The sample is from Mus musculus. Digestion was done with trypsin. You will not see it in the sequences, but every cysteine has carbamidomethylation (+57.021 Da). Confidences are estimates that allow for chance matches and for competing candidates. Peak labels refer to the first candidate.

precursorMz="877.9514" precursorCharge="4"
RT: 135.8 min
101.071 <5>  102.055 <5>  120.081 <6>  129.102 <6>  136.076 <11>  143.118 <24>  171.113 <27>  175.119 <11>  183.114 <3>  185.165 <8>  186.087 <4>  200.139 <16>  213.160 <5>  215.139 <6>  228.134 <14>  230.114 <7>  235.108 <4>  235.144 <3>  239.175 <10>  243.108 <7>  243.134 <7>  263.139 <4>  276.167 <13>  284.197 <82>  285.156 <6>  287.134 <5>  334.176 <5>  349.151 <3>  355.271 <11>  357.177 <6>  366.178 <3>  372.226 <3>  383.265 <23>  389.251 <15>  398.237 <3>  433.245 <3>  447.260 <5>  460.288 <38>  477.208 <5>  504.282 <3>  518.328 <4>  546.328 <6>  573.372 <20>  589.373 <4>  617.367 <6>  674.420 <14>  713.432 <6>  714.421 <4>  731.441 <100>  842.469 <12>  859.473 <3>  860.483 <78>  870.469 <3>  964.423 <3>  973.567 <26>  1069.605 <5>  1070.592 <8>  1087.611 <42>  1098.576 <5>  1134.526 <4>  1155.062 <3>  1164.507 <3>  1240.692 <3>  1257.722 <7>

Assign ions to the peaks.
y1 (175.119); y2 (276.167); y3 (389.251); y4 (460.288); y5 (573.372); y6 (674.420); y7 (731.441); y8 (860.483); y9 (973.567); y10 (1087.611); y12 (1257.722); b2 (171.113); b3 (284.197); b4 (383.265); b5 (546.328); b6 (617.367); b8 (859.473); y3-NH3 (372.226); y7-H2O (713.432); y7-NH3 (714.421); y8-H2O (842.469); y10-H2O (1069.605); y10-NH3 (1070.592); y12-NH3 (1240.692); a2 (143.118); a4 (355.271); a6 (589.373); internal LV-CO (185.165); internal AN (186.087); internal IN-CO (200.139); internal LV (213.160); internal TI (215.139); internal IN (228.134); internal TQ (230.114); internal YA (235.108); internal VY-CO (235.144); internal NQ (243.108); internal EL (243.134); internal VY (263.139); internal GIN (285.156); internal TQG (287.134); internal VYA (334.176); internal YAN (349.151); internal NLE (357.177); internal GINL (398.237); internal LVYA (447.260); internal YANQ (477.208); imm(Q) (101.071); imm(E) (102.055); imm(F) (120.081); imm(Y) (136.076)

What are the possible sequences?
GLLVYANQGSEEDFKELETQGINLEGTIALTR - confident

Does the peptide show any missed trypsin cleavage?
The number of missed sites is 1: after K15.

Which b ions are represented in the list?
b2, b3, b4, b5, b6 and b8.